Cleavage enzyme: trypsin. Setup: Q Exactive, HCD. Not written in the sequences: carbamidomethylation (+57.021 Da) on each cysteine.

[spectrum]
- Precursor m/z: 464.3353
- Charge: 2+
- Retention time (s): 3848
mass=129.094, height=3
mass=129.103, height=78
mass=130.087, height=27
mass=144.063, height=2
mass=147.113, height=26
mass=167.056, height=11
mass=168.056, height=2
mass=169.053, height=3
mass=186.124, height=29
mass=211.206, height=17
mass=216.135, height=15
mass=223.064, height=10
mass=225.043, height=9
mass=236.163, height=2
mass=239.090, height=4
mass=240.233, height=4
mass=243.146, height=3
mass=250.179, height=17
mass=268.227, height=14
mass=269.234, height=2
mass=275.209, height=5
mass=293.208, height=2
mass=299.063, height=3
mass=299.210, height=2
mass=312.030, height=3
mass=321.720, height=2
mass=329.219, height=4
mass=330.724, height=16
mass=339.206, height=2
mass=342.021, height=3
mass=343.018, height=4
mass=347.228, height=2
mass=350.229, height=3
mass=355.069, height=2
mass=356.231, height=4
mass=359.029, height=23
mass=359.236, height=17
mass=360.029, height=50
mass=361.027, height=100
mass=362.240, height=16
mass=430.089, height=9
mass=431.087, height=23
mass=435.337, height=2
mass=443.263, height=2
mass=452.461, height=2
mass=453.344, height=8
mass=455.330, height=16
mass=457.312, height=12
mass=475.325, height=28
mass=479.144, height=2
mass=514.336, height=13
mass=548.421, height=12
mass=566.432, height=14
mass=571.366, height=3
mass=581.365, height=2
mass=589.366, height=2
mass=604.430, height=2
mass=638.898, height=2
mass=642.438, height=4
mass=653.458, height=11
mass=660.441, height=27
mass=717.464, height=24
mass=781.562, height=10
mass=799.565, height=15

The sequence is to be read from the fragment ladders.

From precursor m/z 464.3353 and charge 2+, the neutral mass comes to 926.656 Da.

y-ion series, C-terminus onward, starting at 19.018 (water plus a proton):
y1 147.113: +128.095 = K
y2 275.209: +128.096 = K
y3 362.240: +87.031 = S
y4 475.325: +113.085 = L/I
y6 660.441: +185.116 = maybe G + K; order not shown
End of the y ladder to MH+: 267.22 = G with the terminal +210.20

b ions, from the N-terminus, starting at a proton (1.007):
b1 268.227: +267.220 = G with the terminal +210.20
b3 453.344: +185.117 = maybe G + K; order not shown
b4 566.432: +113.088 = L/I
b5 653.458: +87.026 = S
b6 781.562: +128.104 = K
From the last b ion to the whole peptide (MH+ - H2O): 128.09 = K

That gives [+210.1984]-G<185.117>LSKK; these steps do not settle the rest. Read L as L or I.

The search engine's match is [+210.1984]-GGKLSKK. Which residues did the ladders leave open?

185.117 Da is GK, whose residues add up to 185.116.
Total: 926.653 Da calculated, 926.656 Da from the precursor.

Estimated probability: 90%
What each peak is: 147.11 y_1; 275.21 y_2; 362.24 y_3; 475.33 y_4; 660.44 y_6; 330.72 y_6++; 268.23 b_1; 453.34 b_3; 566.43 b_4; 653.46 b_5; 781.56 b_6; 129.10 y_1-H2O; 130.09 y_1-NH3; 457.31 y_4-H2O; 293.21 y_5-H2O++; 642.44 y_6-H2O; 321.72 y_6-H2O++; 435.34 b_3-H2O; 548.42 b_4-H2O; 240.23 a_1; 455.33 p-H2O++; 299.21 GKL internal; 329.22 KLS internal